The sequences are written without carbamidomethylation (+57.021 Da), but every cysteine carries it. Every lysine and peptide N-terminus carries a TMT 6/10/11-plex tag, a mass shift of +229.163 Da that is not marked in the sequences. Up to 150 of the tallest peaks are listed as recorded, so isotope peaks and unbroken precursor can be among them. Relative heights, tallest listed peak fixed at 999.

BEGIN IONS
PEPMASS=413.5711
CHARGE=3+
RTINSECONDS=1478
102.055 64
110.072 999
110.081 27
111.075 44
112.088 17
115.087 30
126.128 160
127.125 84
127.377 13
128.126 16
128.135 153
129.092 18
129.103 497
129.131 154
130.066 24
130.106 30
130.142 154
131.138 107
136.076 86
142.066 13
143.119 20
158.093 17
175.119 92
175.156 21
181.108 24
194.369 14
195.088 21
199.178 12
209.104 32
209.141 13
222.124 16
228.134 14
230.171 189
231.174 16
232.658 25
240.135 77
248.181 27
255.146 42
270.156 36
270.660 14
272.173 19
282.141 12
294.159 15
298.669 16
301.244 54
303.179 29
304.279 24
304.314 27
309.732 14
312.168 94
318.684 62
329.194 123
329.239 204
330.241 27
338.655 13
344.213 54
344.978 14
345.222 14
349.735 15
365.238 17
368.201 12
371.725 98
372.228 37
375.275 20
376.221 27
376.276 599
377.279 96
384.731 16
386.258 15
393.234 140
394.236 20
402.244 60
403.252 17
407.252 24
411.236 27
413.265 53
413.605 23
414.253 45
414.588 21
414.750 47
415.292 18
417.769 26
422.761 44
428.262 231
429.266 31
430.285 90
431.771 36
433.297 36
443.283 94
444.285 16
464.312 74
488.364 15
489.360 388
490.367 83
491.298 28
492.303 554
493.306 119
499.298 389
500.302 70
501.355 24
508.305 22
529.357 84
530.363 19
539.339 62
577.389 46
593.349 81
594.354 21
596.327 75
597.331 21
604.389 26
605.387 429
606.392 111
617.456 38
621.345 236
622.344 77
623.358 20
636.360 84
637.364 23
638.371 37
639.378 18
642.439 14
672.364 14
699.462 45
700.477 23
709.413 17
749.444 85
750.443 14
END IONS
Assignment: YHLGLHNR
Est. probability: 70%
Interpreted peaks: {"175.119": "y1", "270.156": "y4^2+", "596.327": "y5", "298.669": "y5^2+", "709.413": "y6", "393.234": "b1", "407.252": "b5^2+", "158.093": "y1-NH3", "365.238": "a1", "110.072": "imm. H", "112.088": "imm. R-NH3", "136.076": "imm. Y", "230.171": "cleaved tag", "126.128": "tag reporter", "127.125": "tag reporter", "128.126": "tag reporter", "128.135": "tag reporter", "129.131": "tag reporter", "130.142": "tag reporter", "131.138": "tag reporter", "111.075": "imm. H 13C", "231.174": "cleaved tag 13C", "270.660": "y4^2+ 13C", "394.236": "b1 13C", "597.331": "y5 13C"}
Likely also present: YVIHAVGPR, charge 3, m/z 414.25; its peaks: y2 272.173, y3 329.194, y4 428.262, b2 492.303, y5 499.298, b3 605.387, y6 636.360, y7 749.444

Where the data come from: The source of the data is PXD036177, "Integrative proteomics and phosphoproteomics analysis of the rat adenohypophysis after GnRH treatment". Source species: Rattus norvegicus. The sample: material: adenohypophysis; multiplexed conditions: negative control and GnRH (gonadorelin) treated. Digest: trypsin. The fragmentation method was HCD, and the measurements were made on Q Exactive HF.